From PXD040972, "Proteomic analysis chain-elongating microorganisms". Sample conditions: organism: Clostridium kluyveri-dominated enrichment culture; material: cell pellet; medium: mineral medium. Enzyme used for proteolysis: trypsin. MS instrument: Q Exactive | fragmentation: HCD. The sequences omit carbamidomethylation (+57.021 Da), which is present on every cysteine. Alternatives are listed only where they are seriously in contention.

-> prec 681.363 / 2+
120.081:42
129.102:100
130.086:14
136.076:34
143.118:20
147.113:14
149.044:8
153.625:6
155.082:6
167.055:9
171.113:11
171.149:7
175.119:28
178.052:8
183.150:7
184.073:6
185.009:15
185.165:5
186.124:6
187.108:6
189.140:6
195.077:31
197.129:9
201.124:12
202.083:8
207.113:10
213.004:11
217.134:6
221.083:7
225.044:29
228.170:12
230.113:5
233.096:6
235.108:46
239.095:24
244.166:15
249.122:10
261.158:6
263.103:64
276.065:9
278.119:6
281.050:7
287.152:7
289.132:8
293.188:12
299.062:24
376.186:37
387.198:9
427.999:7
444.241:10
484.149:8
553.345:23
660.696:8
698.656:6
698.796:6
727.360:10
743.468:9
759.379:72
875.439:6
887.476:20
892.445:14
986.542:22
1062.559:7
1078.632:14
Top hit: DFIVKPFQPDR, 99%
Mods: none
Elemental formula: C64H96N16O17
Share of listed intensity explained: 34%
Bond coverage: 6 of 10
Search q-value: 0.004
Order taken from the database: D1-F2, P6-Q8, P9-D10
Identified fragments:
759.379,y6
263.103,b2
235.108,a2
120.081,imm. F
376.186,b3
175.119,y1
986.542,y8
887.476,y7
444.241,y7^2
387.198,y3